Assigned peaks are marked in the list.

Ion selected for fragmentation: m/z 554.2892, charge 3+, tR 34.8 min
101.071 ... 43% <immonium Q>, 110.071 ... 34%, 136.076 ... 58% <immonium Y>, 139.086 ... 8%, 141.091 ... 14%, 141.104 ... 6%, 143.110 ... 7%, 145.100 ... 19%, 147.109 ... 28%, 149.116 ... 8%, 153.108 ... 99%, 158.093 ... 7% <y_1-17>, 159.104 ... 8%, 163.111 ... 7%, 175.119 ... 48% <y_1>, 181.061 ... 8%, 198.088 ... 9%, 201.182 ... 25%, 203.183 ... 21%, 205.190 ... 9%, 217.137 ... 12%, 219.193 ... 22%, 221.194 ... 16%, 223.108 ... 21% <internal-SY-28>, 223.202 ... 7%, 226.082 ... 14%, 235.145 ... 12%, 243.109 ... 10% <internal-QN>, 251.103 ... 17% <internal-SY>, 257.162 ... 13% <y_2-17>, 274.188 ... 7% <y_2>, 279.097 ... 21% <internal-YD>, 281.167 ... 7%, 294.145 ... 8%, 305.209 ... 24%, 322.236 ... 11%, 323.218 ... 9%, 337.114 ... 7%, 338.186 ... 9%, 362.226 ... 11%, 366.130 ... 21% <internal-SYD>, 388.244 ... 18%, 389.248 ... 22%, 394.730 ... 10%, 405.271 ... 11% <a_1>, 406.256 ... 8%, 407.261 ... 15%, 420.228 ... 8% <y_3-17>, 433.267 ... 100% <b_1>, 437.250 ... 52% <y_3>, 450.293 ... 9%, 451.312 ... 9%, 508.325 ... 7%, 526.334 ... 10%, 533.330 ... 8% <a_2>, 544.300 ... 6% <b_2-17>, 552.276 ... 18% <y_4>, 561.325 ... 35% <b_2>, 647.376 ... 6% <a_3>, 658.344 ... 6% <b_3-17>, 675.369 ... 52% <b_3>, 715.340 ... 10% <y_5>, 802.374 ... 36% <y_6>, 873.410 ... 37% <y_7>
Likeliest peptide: [+304.2054]-QQNLASYDYVR [99%]
Elemental formula: C66[13C]7H113N20[15N]O23 | Monoisotopic mass: 1659.8523 Da | Cleavages seen: 10 of 10 | Observed mass: 1659.846 Da | Stretches of unproven order: none

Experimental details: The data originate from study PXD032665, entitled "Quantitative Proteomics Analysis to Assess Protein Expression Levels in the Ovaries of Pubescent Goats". Species of origin: Capra hircus. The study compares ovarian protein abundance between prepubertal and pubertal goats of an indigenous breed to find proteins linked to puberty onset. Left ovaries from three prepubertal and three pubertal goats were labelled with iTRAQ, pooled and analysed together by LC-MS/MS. Enzyme used for proteolysis: trypsin. These spectra were measured on Q Exactive HF.